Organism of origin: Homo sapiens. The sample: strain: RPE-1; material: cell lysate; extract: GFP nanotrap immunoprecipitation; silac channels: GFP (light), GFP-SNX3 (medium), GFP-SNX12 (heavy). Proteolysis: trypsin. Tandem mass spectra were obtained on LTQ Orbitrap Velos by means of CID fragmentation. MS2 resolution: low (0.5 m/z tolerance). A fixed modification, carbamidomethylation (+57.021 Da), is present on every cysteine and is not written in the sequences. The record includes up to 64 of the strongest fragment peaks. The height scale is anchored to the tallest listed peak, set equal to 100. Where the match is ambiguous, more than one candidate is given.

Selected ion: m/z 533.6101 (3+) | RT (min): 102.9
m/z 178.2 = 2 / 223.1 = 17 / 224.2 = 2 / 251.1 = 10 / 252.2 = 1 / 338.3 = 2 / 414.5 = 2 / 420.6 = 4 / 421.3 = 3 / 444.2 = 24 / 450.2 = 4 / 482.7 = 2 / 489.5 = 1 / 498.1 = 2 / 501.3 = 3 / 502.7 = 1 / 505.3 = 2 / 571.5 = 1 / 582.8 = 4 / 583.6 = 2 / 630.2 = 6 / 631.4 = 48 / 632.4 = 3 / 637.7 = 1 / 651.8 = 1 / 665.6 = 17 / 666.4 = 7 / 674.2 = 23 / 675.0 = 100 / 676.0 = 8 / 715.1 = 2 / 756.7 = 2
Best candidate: SYSPYDMLESIR[Label:13C(6)]K[Label:2H(4)]
Estimated confidence: very strong, 99%
PTMs: a heavy SILAC label on R12 and a SILAC label on K13
Elemental formula: C64[13C]6H105[2H]4N17O23S
Calculated monoisotopic mass: 1597.8055 Da
Precursor error: +1.8 ppm
Share of listed intensity explained: 68%
Measured neutral mass: 1597.808 Da
What each peak is: 223.1 = a2, 251.1 = b2, 338.3 = b3, 444.2 = y7^2 or y11-H2O^3, 501.3 = y8^2, 582.8 = y9^2, 631.4 = y10^2, 675.0 = y11^2